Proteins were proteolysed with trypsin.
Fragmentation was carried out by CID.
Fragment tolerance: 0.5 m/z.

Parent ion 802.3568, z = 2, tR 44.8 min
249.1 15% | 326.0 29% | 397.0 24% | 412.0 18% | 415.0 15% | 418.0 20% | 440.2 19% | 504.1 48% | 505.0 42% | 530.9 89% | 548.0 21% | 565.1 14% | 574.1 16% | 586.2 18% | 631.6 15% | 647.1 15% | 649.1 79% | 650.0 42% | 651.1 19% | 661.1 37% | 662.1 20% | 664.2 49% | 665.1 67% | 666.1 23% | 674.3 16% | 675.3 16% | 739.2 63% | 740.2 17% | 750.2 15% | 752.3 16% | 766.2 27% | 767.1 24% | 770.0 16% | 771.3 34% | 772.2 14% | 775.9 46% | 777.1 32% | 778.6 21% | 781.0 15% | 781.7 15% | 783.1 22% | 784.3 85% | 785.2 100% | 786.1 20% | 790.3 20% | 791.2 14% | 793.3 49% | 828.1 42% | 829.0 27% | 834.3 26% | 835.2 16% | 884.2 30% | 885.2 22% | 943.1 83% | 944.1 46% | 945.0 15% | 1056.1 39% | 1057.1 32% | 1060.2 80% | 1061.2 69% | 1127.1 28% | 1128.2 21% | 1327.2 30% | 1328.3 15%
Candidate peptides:
1) YIAEALDYC(cam)SGEGR (confident)
Modified residues: carbamidomethylation on C9; Chemical formula: C68H102N18O25S; Share of listed intensity explained: 31%; Bond coverage: 8 of 13; Neutral mass: 1602.699 Da
Assignments: {"418.0": "y4", "505.0": "y5", "548.0": "b5", "661.1": "b6", "662.1": "b6 iso1", "664.2": "y12++", "665.1": "y6", "666.1": "y6 iso1", "793.3": "precursor-H2O++", "828.1": "y7", "829.0": "y7 iso1", "943.1": "y8", "944.1": "y8 iso1", "1056.1": "y9", "1057.1": "y9 iso1", "1127.1": "y10", "1128.2": "y10 iso1"}